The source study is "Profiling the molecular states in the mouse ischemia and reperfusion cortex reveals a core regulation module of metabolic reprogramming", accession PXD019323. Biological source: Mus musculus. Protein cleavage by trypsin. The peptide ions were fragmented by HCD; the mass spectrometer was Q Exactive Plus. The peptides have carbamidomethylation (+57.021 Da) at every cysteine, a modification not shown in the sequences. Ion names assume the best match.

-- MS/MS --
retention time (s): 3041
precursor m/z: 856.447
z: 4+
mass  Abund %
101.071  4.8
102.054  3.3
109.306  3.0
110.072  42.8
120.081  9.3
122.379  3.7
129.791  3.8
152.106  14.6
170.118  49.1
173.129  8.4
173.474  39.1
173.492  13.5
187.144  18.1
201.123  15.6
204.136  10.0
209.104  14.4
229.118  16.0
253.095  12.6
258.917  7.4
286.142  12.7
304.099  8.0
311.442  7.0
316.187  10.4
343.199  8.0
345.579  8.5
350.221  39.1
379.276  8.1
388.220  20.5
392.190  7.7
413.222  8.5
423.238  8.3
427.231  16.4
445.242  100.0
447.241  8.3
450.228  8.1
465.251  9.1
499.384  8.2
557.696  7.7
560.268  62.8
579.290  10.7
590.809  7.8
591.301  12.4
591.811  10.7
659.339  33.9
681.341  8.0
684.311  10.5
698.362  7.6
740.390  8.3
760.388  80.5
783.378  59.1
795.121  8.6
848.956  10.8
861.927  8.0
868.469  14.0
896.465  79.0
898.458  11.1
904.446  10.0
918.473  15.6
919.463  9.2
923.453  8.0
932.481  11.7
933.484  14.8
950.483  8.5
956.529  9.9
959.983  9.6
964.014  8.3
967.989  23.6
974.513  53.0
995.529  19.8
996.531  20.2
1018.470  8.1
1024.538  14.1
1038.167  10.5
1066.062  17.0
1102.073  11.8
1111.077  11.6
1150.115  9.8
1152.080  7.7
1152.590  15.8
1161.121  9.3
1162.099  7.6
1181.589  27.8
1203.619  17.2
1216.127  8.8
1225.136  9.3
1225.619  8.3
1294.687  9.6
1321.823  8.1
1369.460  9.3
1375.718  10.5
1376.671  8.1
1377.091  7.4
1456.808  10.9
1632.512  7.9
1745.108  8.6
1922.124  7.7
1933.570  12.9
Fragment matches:
204.136	y(2)
388.220	y(4)
445.242	y(5)
560.268	y(6)
659.339	y(7)
760.388	y(8)
974.513	y(9)
1203.619	y(11)
1375.718	y(13)
848.956	y(16)^2
1150.115	y(22)^2
350.221	b(3)
465.251	b(4)
579.290	b(5)
783.378	b(7)
392.190	b(7)^2
896.465	b(8)
995.529	b(9)
1181.589	b(11)
591.301	b(11)^2
1294.687	b(12)
932.481	b(17)^2
967.989	b(18)^2
1024.538	b(19)^2
1161.121	b(22)^2
1225.136	b(23)^2
427.231	y(5)-H2O
447.241	b(4)-H2O
923.453	b(17)-H2O^2
1066.062	b(20)-H2O^2
1102.073	b(21)-NH3^2
1152.080	b(22)-H2O^2
1152.590	b(22)-NH3^2
1216.127	b(23)-H2O^2
868.469	a(8)
173.129	internal-TV-CO
201.123	internal-TV
209.104	internal-HA
229.118	internal-VE
253.095	internal-HD
286.142	internal-VEG
316.187	internal-K[hydroxyisobutyryl]T
343.199	internal-QK[hydroxyisobutyryl]
423.238	internal-HAIT
101.071	Imm-Q
102.054	Imm-E
110.072	Imm-H
120.081	Imm-F
996.531	b(9) 13C
Putative peptide: VIHDNFGIVEGLMTTVHAITATQK[hydroxyisobutyryl]TVDGPSGK
Probability: 0.90
Alternative assignments: none
Chemical formula: C150H244N40O49S; Monoisotopic mass: 3421.7552 Da; Intensity explained: 67%; Bond coverage: 22 of 31; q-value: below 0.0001